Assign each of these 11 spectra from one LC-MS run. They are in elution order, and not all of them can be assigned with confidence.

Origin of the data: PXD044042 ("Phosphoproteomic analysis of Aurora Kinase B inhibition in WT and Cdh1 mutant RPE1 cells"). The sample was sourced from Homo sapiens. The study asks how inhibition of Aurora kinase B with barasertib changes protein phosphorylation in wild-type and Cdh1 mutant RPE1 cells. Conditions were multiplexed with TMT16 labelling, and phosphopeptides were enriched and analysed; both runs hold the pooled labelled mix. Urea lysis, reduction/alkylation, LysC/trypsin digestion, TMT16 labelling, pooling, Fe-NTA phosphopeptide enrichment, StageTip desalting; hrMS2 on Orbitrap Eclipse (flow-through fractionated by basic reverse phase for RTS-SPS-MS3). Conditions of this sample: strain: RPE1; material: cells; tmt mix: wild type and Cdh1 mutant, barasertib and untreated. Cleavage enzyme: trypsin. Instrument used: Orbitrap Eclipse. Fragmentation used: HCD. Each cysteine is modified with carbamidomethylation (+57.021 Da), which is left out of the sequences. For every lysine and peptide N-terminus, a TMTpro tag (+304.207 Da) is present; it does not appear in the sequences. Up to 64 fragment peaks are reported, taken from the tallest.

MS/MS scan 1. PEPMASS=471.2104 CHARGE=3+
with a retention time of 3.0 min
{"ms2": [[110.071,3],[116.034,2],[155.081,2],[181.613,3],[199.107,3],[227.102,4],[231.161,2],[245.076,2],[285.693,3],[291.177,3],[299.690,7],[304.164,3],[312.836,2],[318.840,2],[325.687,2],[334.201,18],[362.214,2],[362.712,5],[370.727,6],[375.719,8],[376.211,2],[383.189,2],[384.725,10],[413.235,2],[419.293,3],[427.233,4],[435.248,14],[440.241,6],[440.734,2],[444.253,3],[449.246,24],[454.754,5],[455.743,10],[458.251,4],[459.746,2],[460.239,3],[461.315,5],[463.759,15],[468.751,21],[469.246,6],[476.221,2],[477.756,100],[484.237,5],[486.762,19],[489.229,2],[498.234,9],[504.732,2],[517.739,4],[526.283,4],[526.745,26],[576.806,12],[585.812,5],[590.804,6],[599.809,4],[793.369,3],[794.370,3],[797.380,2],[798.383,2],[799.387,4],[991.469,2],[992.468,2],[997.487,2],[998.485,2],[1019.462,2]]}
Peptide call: RHS[Phospho]TEGPED (0.98)
Modified residues: phosphorylation on S3
Elemental formula: C48[13C]7H88N15[15N]2O24P
Intensity explained: 52%
Peak assignments:
477.756  b6-H3PO4 2+
526.745  b6 2+
449.246  b5-H3PO4 2+
334.201  b3-H3PO4 2+
384.725  b4-H3PO4 2+
498.234  b5 2+
299.690  b2 2+
590.804  b8-H3PO4 2+
461.315  b1
227.102  internal PE
526.283  b7-H3PO4 2+
517.739  b6-H2O 2+
110.071  Imm-H
291.177  b2-NH3 2+
199.107  internal PE-CO
116.034  y1-H2O
245.076  y2-H2O
155.081  internal GP
489.229  b5-H2O 2+
231.161  b1 2+
383.189  b3 2+

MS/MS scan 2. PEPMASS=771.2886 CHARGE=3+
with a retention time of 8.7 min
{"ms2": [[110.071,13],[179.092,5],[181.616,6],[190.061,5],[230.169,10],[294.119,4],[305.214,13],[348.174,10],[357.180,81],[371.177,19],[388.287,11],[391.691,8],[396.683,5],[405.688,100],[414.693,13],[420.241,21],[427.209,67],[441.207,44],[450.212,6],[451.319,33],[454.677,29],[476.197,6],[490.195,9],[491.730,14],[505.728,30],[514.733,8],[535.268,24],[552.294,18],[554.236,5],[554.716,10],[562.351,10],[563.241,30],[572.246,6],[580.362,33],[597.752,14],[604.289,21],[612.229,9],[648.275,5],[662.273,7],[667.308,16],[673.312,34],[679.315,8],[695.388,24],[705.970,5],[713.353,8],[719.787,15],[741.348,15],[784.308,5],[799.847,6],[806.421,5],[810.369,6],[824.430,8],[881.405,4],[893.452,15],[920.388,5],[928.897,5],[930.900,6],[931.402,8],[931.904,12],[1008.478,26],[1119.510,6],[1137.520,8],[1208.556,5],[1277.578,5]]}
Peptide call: DDS[Phospho]HS[Phospho]AEDS[Phospho]EDEK (0.99)
Modified residues: phosphorylation on S3, phosphorylation on S5 and phosphorylation on S9
Elemental formula: C71[13C]14H135N18[15N]4O46P3
Intensity explained: 34%
Peak assignments:
451.319  y1
580.362  y2
454.677  b5-H3PO4 2+
1008.478  y6-H3PO4
695.388  y3
535.268  b2
604.289  b3-H3PO4
420.241  b1
371.177  b4-H3PO4 2+
893.452  y5-H3PO4
741.348  b4-H3PO4
305.214  cleaved tag
110.071  Imm-H
562.351  y2-H2O
554.716  b7-H3PO4 2+
490.195  b6-H3PO4 2+
612.229  b8-H3PO4 2+
1137.520  y7-H3PO4
824.430  y4
806.421  y4-H2O
1208.556  y8-H3PO4

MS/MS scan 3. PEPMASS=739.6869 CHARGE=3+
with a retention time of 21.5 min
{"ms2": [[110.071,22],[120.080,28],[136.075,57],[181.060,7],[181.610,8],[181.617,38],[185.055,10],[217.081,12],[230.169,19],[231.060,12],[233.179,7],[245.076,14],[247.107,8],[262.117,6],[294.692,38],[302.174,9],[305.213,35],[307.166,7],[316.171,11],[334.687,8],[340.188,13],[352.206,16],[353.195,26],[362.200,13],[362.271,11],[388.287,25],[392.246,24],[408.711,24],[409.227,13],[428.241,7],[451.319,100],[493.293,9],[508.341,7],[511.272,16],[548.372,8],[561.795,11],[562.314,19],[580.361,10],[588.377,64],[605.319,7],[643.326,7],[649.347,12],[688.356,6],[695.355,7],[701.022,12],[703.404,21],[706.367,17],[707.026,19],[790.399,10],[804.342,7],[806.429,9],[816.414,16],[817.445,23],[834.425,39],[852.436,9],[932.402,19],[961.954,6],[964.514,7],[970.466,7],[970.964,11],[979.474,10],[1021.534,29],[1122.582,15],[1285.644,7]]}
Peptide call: STS[Phospho]SGQYTGFNDHK (0.70); STSS[Phospho]GQYTGFNDHK (0.25)
Peak assignments (top candidate):
451.319  y1
588.377  y2
136.075  Imm-Y
834.425  b6-H3PO4
294.692  y2 2+
305.213  cleaved tag
1021.534  y6
120.080  Imm-F
392.246  b1
817.445  y4
110.071  Imm-H
703.404  y3
707.026  parent-H3PO4 3+
932.402  b6
562.314  b3-H3PO4
706.367  b5-H3PO4
511.272  y6 2+
352.206  y3 2+
1122.582  y7
409.227  y4 2+
649.347  b4-H3PO4
561.795  y7 2+
493.293  b2
964.514  y5
643.326  y8 2+
1285.644  y8
804.342  b5
262.117  internal FN

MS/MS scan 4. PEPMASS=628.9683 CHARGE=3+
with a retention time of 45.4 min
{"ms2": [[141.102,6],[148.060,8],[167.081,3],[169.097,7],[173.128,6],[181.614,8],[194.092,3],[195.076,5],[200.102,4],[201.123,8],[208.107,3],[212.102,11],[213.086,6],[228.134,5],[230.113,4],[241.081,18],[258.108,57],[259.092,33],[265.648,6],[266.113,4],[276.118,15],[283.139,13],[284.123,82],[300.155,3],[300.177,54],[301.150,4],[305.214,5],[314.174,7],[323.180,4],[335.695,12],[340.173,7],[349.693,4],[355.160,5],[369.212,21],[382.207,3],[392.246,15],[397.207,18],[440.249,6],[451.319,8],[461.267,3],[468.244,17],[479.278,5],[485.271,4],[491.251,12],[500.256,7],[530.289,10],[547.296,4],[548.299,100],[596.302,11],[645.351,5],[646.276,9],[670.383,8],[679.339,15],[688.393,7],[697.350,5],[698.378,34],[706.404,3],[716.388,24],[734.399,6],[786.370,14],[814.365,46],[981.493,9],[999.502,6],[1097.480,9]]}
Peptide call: SSS[Phospho]PAPADIAQTVQE (0.98)
Modified residues: phosphorylation on S3
Elemental formula: C70[13C]7H127N18[15N]2O32P
Intensity explained: 65%
Peak assignments:
548.299  b3-H3PO4
284.123  internal PAD
258.108  y2-H2O
814.365  b5
259.092  y2-NH3
716.388  b5-H3PO4
397.207  internal PADI
468.244  internal PADIA
392.246  b1
276.118  y2
786.370  a5
283.139  internal AQT-H2O
212.102  internal QT-H2O
596.302  parent-H3PO4 3+
646.276  b3
1097.480  b8
148.060  y1
201.123  internal TV
169.097  internal PA
999.502  b8-H3PO4
141.102  internal PA-CO
173.128  internal TV-CO
305.214  cleaved tag
479.278  b2
355.160  internal APAD
228.134  internal VQ
645.351  b4-H3PO4
301.150  internal AQT
200.102  internal AQ
230.113  internal QT
300.155  internal ADI
461.267  b2-H2O

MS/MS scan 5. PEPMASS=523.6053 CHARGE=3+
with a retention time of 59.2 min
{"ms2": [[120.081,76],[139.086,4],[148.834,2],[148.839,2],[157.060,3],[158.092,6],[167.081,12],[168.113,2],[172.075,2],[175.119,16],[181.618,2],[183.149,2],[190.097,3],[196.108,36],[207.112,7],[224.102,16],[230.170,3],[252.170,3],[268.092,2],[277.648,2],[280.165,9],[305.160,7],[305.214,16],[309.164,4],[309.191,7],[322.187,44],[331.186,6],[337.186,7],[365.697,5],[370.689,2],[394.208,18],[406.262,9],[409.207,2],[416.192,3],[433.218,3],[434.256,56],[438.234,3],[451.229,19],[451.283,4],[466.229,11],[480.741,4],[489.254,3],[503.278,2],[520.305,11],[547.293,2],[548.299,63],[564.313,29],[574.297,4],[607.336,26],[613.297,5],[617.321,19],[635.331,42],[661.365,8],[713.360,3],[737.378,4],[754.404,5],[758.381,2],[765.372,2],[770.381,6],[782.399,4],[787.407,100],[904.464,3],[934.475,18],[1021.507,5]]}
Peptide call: ENSFGS[Dehydrated]PLEFR (0.90)
Modified residues: dehydration on S6
Elemental formula: C65[13C]7H106N16[15N]2O21
Intensity explained: 83%
Peak assignments:
787.407  y7
120.081  Imm-F
548.299  b2
434.256  b1
322.187  y2
635.331  b3
564.313  y4
607.336  a3
451.229  y3
617.321  b3-H2O
394.208  y7 2+
934.475  y8
175.119  y1
224.102  internal GS[Dehydrated]P
305.214  cleaved tag
167.081  internal S[Dehydrated]P
520.305  a2
280.165  internal S[Dehydrated]PL
406.262  a1
661.365  y5
337.186  internal GS[Dehydrated]PL
305.160  y2-NH3
158.092  y1-NH3
770.381  y7-NH3
331.186  y5 2+
754.404  a4
1021.507  y9
365.697  y6 2+
782.399  b4
139.086  internal S[Dehydrated]P-CO
433.218  y3-H2O
713.360  y6-NH3
409.207  internal S[Dehydrated]PLE
765.372  b4-NH3

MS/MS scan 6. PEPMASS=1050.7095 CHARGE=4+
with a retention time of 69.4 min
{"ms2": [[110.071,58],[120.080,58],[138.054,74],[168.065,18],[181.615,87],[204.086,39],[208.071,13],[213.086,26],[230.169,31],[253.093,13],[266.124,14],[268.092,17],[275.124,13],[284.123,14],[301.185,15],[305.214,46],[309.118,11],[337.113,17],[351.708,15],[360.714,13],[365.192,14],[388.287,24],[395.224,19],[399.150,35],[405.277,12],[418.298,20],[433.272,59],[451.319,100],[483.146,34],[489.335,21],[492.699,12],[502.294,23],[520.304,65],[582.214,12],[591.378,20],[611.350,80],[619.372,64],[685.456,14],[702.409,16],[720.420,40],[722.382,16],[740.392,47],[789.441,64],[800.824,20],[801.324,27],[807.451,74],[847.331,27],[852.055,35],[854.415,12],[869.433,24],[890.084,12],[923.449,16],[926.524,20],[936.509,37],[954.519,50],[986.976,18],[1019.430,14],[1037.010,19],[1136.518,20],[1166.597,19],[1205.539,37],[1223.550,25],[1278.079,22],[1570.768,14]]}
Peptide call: QSVTSFPDADAFHHQVHDDDLLS[Phospho]SS[Phospho]EEECK picked at isotope +1 (0.35); QSVTSFPDADAFHHQVHDDDLLS[Phospho]S[Phospho]SEEECK picked at isotope +1 (0.30); QSVTSFPDADAFHHQVHDDDLLSS[Phospho]S[Phospho]EEECK picked at isotope +1 (0.30)
Peak assignments (top candidate):
451.319  y1
611.350  y2
807.451  b5
520.304  b2
789.441  b5-H2O
619.372  b3
433.272  b1
120.080  Imm-F
110.071  Imm-H
954.519  b6
740.392  y3
305.214  cleaved tag
720.420  b4
936.509  b6-H2O
399.150  internal PDAD
852.055  b20 3+
483.146  internal HDDD
213.086  internal PD
869.433  y4
502.294  b2-H2O
926.524  a6
591.378  a3
1166.597  b8
986.976  b15 2+
722.382  y3-H2O
702.409  b4-H2O
266.124  internal HQ
1570.768  b12
284.123  internal PDA
365.192  internal HQV
253.093  internal HD
275.124  internal HH
405.277  a1
854.415  b13 2+

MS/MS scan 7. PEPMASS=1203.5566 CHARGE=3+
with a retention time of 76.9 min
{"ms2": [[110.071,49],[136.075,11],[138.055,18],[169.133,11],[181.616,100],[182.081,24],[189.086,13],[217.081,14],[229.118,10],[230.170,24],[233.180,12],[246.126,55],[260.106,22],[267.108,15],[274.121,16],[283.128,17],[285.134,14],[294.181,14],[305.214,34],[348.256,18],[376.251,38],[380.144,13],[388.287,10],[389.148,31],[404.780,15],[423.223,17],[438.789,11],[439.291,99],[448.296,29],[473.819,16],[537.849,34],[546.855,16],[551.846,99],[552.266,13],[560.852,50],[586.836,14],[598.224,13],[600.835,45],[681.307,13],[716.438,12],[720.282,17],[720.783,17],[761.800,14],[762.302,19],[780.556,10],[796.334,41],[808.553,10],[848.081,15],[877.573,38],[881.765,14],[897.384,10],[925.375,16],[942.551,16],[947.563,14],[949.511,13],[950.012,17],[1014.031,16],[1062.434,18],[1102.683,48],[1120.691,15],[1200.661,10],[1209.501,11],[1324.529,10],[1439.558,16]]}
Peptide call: AKS[Phospho]PQPPVEEEDEHFDDTVVCLDTY (0.85); none of these (0.15)
Modified residues: phosphorylation on S3
Elemental formula: C142[13C]14H237N32[15N]4O57PS
Intensity explained: 48%
Peak assignments:
439.291  b3-H3PO4 2+
551.846  b5-H3PO4 2+
110.071  Imm-H
1102.683  b5-H3PO4
600.835  b5 2+
877.573  b3-H3PO4
376.251  b1
305.214  cleaved tag
389.148  internal CLD
182.081  y1
348.256  a1
283.128  y2
423.223  internal PPVE
950.012  b12-H3PO4 2+ isotope
1014.031  b13-H3PO4 2+
404.780  b2 2+
294.181  internal PPV
947.563  a3
380.144  y3-H2O
552.266  internal PPVEE
681.307  internal PPVEEE
949.511  b12-H3PO4 2+
136.075  Imm-Y
1200.661  b5
780.556  a2
808.553  b2

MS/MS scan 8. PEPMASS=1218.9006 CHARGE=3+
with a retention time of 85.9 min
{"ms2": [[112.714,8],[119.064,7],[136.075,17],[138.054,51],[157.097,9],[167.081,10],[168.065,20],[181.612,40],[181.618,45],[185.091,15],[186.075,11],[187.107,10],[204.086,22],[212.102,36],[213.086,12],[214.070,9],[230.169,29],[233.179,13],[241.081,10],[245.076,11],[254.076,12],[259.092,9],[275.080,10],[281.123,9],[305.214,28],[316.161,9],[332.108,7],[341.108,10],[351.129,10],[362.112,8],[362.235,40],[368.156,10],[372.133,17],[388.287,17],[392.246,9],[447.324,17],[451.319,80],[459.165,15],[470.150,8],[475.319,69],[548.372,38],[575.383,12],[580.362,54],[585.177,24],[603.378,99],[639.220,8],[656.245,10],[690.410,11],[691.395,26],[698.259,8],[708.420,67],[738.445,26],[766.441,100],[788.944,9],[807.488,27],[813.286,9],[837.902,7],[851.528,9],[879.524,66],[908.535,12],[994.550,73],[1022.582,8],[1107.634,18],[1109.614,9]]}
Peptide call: GIQYIDLS[Phospho]SDSEDVVS[Phospho]PNCSNTVQEK picked at isotope +2 (0.30); GIQYIDLSS[Phospho]DSEDVVS[Phospho]PNCSNTVQEK picked at isotope +2 (0.25); GIQYIDLSSDS[Phospho]EDVVS[Phospho]PNCSNTVQEK picked at isotope +2 (0.10); GIQYIDLS[Phospho]S[Phospho]DSEDVVSPNCSNTVQEK picked at isotope +2 (0.05); none of these (0.30)
Peak assignments (top candidate):
766.441  b4
603.378  b3
451.319  y1
994.550  b6
475.319  b2
708.420  y3
879.524  b5
580.362  y2
362.235  b1
212.102  internal PN
305.214  cleaved tag
807.488  y4
691.395  y3-NH3
738.445  a4
1107.634  b7
372.133  internal PNC
136.075  Imm-Y
447.324  a2
459.165  internal PNCS
908.535  y5
575.383  a3
690.410  y3-H2O
245.076  internal ED
275.080  internal NC
1109.614  y7
851.528  a5
1022.582  y6
362.112  internal NCS
332.108  internal DSE

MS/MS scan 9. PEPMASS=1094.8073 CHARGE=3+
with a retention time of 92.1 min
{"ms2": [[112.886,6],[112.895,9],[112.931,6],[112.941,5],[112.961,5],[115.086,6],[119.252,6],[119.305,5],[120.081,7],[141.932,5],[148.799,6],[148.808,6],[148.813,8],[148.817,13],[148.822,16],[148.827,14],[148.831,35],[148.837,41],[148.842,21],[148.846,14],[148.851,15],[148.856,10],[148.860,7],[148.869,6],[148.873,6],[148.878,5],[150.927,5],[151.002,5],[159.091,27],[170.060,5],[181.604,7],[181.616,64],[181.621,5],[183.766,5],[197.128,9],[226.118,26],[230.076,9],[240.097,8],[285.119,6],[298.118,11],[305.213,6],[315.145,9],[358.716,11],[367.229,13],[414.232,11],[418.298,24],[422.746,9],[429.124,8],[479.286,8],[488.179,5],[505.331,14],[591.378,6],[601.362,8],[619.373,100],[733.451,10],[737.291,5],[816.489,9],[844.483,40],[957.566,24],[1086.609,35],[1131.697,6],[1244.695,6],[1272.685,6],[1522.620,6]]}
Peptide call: LSNPQIEWQNSTIDS[Phospho]EDGEQFDNMT (0.30); LSNPQIEWQNS[Phospho]TIDSEDGEQFDNMT (0.30); LSNPQIEWQNST[Phospho]IDSEDGEQFDNMT (0.15); LSNPQIEWQNSTIDSEDGEQFDNMT[Phospho] (0.05)
Peak assignments (top candidate):
619.373  b3
844.483  b5
1086.609  b7
159.091  Imm-W
957.566  b6
418.298  b1
505.331  b2
816.489  a5
601.362  b3-H2O
120.081  Imm-F
591.378  a3
1272.685  b8
1244.695  a8
305.213  cleaved tag
737.291  y6-H2O

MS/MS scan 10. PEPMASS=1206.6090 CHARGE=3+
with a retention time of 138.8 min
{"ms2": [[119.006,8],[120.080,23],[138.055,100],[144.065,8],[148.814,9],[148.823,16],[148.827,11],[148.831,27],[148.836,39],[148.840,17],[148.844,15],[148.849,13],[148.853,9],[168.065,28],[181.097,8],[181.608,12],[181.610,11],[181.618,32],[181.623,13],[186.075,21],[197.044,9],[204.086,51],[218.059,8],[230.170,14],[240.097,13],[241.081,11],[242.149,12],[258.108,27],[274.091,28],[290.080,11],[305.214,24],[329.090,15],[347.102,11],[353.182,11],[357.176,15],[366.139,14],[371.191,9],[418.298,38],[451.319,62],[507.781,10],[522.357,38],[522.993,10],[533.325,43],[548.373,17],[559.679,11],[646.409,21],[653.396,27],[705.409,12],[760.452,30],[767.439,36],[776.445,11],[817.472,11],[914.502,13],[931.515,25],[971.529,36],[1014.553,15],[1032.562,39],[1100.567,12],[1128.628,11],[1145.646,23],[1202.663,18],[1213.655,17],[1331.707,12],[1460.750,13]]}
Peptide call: LDLNGNTLGEEGCEQLQEVLEGFNMAK picked at isotope +1 (0.99)
Modified residues: only the fixed ones
Elemental formula: C142[13C]14H252N36[15N]4O53S2
Intensity explained: 55%
Peak assignments:
451.319  y1
533.325  b2
1032.562  b7
418.298  b1
522.357  y2
767.439  y4
971.529  y6
760.452  b4
258.108  internal EQ
653.396  y3
931.515  b6
305.214  cleaved tag
1145.646  b8
120.080  Imm-F
646.409  b3
1202.663  b9
1213.655  y8
1014.553  b7-H2O
329.090  internal EGC-H2O
357.176  internal QEV
914.502  y5
1460.750  b11
240.097  internal EQ-H2O
1100.567  y7
1331.707  b10
242.149  internal QL
817.472  b5
347.102  internal EGC
1128.628  b8-NH3
353.182  internal EQL-H2O
290.080  internal CE
371.191  internal EQL
218.059  internal GC

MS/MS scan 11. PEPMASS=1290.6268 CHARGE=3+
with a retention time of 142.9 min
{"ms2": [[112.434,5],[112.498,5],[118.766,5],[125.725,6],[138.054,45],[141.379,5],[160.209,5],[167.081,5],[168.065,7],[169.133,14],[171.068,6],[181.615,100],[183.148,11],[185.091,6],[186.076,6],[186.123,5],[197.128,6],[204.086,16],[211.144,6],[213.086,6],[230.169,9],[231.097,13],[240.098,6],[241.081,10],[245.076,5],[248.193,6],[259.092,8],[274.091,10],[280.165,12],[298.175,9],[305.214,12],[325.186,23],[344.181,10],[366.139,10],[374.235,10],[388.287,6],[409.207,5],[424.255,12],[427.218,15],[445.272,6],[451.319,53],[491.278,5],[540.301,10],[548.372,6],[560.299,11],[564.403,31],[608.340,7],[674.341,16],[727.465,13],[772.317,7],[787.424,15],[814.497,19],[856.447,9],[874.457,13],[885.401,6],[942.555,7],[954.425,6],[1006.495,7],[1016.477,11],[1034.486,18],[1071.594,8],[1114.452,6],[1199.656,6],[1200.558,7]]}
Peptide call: S[Phospho]ADNLSCPSPLNVMEPVTELMQEQSYLK picked at isotope +1 (0.85); none of these (0.15)
Modified residues: phosphorylation on S1
Elemental formula: C151[13C]14H269N36[15N]4O57PS3
Intensity explained: 46%
Peak assignments:
451.319  y1
564.403  y2
325.186  internal PLN
814.497  y4
1034.486  b7-H3PO4
674.341  b4-H3PO4
787.424  b5-H3PO4
427.218  internal EPVT
874.457  b6-H3PO4
727.465  y3
305.214  cleaved tag
280.165  internal SPL-H2O
424.255  internal PLNV
560.299  b3-H3PO4
344.181  internal TEL
540.301  internal PVTEL
298.175  internal SPL
1071.594  y6
942.555  y5
772.317  b4
608.340  internal PSPLNV
1114.452  b7-H2O
445.272  b2-H3PO4
1199.656  y7
954.425  b6-H2O
885.401  b5